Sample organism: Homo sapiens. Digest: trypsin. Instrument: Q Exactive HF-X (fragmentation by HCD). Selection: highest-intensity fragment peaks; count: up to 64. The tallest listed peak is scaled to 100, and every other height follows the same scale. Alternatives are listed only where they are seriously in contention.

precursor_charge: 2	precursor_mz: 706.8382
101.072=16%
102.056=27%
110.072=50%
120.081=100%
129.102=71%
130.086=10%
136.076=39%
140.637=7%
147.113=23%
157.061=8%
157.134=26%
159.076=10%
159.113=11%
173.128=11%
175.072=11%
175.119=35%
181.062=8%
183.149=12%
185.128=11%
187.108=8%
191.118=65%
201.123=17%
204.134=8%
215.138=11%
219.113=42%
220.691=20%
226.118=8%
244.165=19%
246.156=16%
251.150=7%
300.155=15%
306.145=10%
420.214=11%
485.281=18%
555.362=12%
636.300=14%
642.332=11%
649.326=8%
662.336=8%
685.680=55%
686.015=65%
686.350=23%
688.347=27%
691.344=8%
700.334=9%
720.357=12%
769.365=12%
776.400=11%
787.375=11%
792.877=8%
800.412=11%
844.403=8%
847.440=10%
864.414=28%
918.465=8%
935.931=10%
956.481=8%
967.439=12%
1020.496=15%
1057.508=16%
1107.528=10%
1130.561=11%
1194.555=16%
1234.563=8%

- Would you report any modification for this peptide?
  Reportable modification: yes; oxidation on M10.

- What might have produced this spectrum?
  AFSSGVDLSM(+15.99)ASPK 99%

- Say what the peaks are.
  - 147.113: y1
- 244.165: y2
- 636.300: y6
- 1020.496: y10
- 1107.528: y11
- 1194.555: y12
- 219.113: b2
- 306.145: b3
- 864.414: b9
- 129.102: y1-H2O
- 130.086: y1-NH3
- 800.412: y8-CH4SO
- 1130.561: y12-CH4SO
- 191.118: a2
- 120.081: imm F

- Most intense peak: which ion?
  The peak at m/z 120.081 is imm F: the immonium ion of phenylalanine.

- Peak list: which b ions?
  b2, b3 and b9.

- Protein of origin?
  E3 ubiquitin-protein ligase RNF135 (RNF135, Q8IUD6), residues 173 to 186.